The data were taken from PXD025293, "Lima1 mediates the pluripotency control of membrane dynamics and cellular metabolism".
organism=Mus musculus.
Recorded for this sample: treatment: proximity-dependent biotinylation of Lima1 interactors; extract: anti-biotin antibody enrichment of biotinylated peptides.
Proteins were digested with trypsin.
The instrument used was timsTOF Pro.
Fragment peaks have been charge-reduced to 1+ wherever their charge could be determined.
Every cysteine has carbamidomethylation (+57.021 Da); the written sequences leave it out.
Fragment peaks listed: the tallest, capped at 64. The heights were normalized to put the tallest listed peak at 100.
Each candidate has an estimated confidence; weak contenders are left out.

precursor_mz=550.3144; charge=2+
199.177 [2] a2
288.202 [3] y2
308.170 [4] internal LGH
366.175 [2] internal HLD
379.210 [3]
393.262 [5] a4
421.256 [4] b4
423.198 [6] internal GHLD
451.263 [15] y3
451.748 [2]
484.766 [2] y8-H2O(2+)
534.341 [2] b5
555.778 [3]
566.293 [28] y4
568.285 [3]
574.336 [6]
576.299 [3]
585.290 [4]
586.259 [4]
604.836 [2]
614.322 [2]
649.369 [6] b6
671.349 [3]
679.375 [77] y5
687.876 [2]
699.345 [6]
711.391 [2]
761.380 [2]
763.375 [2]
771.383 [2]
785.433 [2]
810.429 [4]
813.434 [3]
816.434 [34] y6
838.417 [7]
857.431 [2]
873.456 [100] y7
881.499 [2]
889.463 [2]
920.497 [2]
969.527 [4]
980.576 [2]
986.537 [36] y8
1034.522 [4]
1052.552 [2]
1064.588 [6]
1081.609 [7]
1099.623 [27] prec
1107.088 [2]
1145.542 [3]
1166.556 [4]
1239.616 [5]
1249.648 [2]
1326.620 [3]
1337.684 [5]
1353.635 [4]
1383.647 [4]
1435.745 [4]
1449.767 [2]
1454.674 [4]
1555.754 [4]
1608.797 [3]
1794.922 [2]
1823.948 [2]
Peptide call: LLGHLDYIR, 99%
Modified residues: none
Molecular formula: C51H82N14O13
Error: -3.9 ppm
Explained intensity: 70%
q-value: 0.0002
Neutral mass: 1098.614 Da
Peptide ends: one end was not made by the enzyme